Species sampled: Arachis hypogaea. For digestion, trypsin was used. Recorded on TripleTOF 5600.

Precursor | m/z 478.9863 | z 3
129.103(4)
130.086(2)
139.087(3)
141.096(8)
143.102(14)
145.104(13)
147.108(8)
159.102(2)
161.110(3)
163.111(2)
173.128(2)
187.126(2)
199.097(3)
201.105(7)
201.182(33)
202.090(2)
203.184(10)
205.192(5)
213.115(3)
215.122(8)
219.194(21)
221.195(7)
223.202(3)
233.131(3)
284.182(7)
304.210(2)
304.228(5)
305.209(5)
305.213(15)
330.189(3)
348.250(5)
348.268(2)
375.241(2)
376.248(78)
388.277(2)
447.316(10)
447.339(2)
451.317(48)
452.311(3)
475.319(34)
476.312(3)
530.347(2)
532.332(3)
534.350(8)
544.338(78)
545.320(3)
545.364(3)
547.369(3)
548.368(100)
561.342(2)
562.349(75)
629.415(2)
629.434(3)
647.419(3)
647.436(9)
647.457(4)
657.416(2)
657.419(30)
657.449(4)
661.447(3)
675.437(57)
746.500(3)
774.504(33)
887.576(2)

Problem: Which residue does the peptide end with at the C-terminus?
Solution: Lysine (K)

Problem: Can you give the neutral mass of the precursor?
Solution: 1433.937 Da; that is (m/z − 1.00728) times 3.

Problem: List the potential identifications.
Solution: (itraq8)-AVSLVLPK(itraq8)
How sure: 0.99

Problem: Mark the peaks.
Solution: 305.213 is cleaved tag, 348.250 is a1, 376.248 is b1, 447.316 is a2, 451.317 is y1, 475.319 is b2, 534.350 is a3, 544.338 is b3-H2O, 548.368 is y2, 562.349 is b3, 647.436 is a4, 657.419 is b4-H2O, 661.447 is y3, 675.437 is b4, 774.504 is b5, 887.576 is b6

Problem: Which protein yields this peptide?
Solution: EF-hand domain-containing protein (Ahy_B08g092177, A0A444Y3F0), residues 364 to 371 (shared; other genes: 5).

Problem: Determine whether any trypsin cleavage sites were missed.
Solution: The peptide contains none.

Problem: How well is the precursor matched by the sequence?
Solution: A theoretical m/z of 478.9883 puts the error at -4.2 ppm.

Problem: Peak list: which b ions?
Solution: b1, b2, b3, b4, b5 and b6.